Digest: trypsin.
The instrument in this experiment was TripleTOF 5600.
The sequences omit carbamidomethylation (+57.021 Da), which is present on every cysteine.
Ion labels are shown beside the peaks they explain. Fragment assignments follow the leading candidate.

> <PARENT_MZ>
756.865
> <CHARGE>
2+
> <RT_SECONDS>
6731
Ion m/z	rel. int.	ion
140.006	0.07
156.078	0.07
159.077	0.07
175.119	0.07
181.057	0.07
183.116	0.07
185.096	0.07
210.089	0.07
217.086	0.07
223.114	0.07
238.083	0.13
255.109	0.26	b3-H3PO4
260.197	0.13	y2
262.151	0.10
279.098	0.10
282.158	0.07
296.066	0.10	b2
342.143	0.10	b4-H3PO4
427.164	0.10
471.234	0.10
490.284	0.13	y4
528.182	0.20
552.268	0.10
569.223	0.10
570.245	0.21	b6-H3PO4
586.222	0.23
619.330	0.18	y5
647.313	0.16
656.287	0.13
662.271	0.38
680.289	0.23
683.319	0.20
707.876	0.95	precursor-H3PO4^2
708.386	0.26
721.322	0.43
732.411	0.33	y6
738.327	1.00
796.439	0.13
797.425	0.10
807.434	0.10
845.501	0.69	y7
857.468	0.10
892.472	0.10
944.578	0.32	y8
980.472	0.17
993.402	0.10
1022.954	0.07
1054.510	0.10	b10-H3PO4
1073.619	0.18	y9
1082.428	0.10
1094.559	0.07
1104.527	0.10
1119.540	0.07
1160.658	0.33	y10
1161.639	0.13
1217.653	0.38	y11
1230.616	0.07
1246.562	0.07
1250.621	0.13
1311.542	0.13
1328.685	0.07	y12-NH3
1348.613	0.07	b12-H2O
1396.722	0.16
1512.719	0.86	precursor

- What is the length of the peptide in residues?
  Peptide length = 13 residues.

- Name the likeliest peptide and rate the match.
  S(+79.97)QGSEVLLEETIK (99%)

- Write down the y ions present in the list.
  y2, y4, y5, y6, y7, y8, y9, y10 and y11.

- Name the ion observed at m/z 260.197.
  The peak at m/z 260.197 belongs to y2, i.e. the last 2 residues (IK), charge 1+.

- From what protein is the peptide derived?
  (thale cress) hypothetical protein (AT9943_LOCUS8862, A0A7G2EFB2), residues 77 to 89; number of other genes with the same peptide: 4.

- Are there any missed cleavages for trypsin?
  No site was missed.